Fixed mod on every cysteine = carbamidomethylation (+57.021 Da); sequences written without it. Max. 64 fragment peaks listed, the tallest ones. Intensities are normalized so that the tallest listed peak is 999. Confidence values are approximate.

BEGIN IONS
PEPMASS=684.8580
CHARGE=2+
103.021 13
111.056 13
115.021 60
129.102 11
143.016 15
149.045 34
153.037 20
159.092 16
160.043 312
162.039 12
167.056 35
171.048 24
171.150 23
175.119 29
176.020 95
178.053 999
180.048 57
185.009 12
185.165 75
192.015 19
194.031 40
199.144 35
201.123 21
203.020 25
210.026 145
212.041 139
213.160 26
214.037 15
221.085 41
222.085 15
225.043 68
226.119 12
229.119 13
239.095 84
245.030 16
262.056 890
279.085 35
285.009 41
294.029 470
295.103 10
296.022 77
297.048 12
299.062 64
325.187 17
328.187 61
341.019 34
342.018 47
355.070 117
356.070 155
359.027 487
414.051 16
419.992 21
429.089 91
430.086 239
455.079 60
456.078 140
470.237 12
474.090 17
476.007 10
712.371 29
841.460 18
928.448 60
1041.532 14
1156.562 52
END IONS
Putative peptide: LVDLSESAHIER (prob. 0.90)
Calculated monoisotopic mass: 1367.7045 Da; Matched intensity: 6%; Cleavages seen: 5 of 11; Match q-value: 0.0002; Precursor neutral mass: 1367.701 Da; Residues the ladder does not order: L1-V2, S5-E6, S7-E11
Ions assigned: 175.119 -> y1+, 185.165 -> a2+, 213.160 -> b2+, 328.187 -> b3+, 712.371 -> y6+, 928.448 -> y8+, 1041.532 -> y9+, 1156.562 -> y10+

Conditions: Enzymatic digestion was performed using trypsin. The instrument was Orbitrap Fusion. Charge deconvolution was applied to those fragments whose charge was readable.